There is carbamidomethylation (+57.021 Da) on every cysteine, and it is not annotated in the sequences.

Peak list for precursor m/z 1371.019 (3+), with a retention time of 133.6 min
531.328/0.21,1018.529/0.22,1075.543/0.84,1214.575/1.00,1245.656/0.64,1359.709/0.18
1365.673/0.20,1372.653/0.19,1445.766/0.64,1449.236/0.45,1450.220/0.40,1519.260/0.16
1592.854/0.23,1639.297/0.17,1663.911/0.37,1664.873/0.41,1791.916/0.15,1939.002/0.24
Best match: SGNADVYKHEIPGGQYTNLQFQAFSLGLGPQFDEVKR 90%
Elemental formula: C185H276N50O57 | Monoisotopic mass: 4110.0235 Da | Bond coverage: 10 of 36 | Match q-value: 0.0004 | Protein: Pyruvate carboxylase 1 (pyc-1, O17732) | Organism: Caenorhabditis elegans | Order taken from the database: S1-I11, P12-Q20, S25-L26, G27-L28, P30-D33, E34-R37
Peak annotations: 531.328 (y4), 1018.529 (y8), 1075.543 (y9), 1245.656 (y11), 1445.766 (y13), 1592.854 (y14), 1663.911 (y15), 1791.916 (y16), 1939.002 (y17), 1449.236 (y26(2+)), 1214.575 (b11)

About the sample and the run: Species sampled: Caenorhabditis elegans. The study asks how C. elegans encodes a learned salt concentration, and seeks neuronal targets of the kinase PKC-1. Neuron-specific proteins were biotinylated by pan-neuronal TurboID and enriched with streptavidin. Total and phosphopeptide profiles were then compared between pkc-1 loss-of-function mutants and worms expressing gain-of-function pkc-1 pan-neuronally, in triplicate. Sample conditions: material: whole animals, neuronal proteins labelled by TurboID; genotype: pkc-1(nj3) loss of function; pan-neuronal TurboID; time: young adult; extract: streptavidin-enriched proteins, total peptides. Protein cleavage by trypsin. The peptide ions were fragmented by HCD; the mass spectrometer was Q Exactive HF.